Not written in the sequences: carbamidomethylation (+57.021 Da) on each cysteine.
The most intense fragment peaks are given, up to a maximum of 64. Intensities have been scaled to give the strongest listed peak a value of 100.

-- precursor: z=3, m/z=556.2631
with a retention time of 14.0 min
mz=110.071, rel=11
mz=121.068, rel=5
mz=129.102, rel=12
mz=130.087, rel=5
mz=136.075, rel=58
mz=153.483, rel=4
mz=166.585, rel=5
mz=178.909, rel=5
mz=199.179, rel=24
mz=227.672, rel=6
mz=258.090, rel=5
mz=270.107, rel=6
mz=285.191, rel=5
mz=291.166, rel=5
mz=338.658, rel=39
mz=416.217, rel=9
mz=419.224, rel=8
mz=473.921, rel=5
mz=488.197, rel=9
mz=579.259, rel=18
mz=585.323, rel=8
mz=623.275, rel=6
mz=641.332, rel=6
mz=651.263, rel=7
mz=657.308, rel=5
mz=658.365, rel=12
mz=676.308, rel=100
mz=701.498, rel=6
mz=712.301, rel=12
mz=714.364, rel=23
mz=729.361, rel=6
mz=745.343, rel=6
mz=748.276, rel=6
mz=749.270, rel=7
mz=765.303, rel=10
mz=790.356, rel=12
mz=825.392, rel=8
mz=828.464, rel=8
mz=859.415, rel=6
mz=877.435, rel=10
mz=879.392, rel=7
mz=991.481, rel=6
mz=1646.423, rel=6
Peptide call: LIKDDEYNPCQGSK
Assignment confidence: 0.99
Molecular formula: C70H111N19O26S
Calculated mass: 1665.7668 Da
Mass error: +0.4 ppm
Protein: Tyrosine-protein kinase Fgr (FGR, P09769)
Observed mass: 1665.767 Da
What each peak is: y6+ at 676.308; Y immonium at 136.075; y6++ at 338.658; a2+ at 199.179; b6+ at 714.364; y5+ at 579.259; y12-NH3++ at 712.301; y7+ at 790.356; y1-H2O+ at 129.102; b7+ at 877.435; int(KDDE) at 488.197; y4+ at 419.224; b5+ at 585.323; b8+ at 991.481; b7-H2O+ at 859.415; y3+ at 291.166; int(PC) at 258.090; y1-NH3+ at 130.087

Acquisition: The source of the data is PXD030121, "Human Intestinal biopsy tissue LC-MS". Sampled organism(s): Homo sapiens. Proteins were digested with trypsin. The instrument was Orbitrap Exploris 480, and the fragmentation method was HCD.